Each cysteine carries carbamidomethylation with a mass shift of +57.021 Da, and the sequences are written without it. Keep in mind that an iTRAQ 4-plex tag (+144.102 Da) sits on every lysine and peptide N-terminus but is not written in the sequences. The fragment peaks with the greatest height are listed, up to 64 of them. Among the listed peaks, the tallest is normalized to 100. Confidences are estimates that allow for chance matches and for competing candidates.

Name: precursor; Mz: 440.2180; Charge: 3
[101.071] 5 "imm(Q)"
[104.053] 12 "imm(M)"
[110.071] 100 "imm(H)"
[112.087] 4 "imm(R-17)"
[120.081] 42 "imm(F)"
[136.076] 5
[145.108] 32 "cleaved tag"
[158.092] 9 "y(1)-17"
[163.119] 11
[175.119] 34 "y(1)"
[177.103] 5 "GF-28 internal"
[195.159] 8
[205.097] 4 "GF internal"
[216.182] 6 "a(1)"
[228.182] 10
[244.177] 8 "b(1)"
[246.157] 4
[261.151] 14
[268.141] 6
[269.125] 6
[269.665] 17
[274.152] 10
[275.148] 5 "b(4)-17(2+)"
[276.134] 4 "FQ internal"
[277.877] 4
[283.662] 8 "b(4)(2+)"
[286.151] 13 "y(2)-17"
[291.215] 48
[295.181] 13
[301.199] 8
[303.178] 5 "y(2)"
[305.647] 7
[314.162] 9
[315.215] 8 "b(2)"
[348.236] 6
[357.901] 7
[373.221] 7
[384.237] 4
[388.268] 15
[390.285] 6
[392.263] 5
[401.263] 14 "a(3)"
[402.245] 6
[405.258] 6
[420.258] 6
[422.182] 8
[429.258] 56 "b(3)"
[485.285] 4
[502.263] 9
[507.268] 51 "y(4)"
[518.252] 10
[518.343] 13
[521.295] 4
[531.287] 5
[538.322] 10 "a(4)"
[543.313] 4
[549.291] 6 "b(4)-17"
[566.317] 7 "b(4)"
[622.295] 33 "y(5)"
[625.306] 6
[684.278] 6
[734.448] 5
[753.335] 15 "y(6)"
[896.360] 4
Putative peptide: VANHMDGFQR
Conf.: 99%
Modifications: only the fixed ones | Calculated mass: 1317.6370 Da | Explained intensity: 60% | Backbone bonds with an ion: 8 of 9 | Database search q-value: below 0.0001 | Measured neutral mass: 1317.632 Da

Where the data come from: Sample: Mus musculus. Sample conditions: material: sperm; itraq mix: Cmtm4 knockout and wild type. Protein cleavage by trypsin. Measurements were performed with Q Exactive as the instrument.